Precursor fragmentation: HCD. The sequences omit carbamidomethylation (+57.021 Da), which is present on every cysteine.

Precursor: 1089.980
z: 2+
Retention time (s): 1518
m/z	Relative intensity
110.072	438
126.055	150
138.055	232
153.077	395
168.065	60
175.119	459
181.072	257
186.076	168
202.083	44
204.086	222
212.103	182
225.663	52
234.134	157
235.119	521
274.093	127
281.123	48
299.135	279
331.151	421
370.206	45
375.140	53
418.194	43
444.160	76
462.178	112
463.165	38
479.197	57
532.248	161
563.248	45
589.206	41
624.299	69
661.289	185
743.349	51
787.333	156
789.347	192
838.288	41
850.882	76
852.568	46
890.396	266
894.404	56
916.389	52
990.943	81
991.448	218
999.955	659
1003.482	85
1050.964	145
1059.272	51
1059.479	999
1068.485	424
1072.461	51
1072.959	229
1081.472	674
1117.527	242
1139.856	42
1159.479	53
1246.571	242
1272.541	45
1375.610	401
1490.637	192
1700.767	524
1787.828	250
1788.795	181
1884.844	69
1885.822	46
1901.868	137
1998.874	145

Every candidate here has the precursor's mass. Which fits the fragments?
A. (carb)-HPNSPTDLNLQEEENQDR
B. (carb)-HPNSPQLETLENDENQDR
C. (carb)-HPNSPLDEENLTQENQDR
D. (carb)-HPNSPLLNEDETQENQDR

C.

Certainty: 0.90
Matched peaks: 110.072 (imm. H) | 153.077 (a1) | 175.119 (y1) | 181.072 (b1) | 202.083 (int. NS) | 212.103 (int. PN) | 281.123 (int. PNS-H2O) | 299.135 (int. PNS) | 375.140 (b3-NH3) | 462.178 (b4-NH3) | 479.197 (b4) | 532.248 (y4) | 624.299 (int. PNSPLD) | 661.289 (y5) | 787.333 (b7-NH3) | 789.347 (y6) | 850.882 (y14^2) | 890.396 (y7) | 894.404 (y15^2) | 916.389 (b8-NH3) | 990.943 (y17-H2O^2) | 991.448 (y17-NH3^2) | 999.955 (y17^2) | 1003.482 (y8) | 1081.472 (parent-NH3^2) | 1117.527 (y9) | 1159.479 (b10-NH3) | 1246.571 (y10) | 1272.541 (b11-NH3) | 1375.610 (y11) | 1490.637 (y12) | 1700.767 (y14) | 1787.828 (y15) | 1884.844 (y16-NH3) | 1901.868 (y16) | 1998.874 (y17)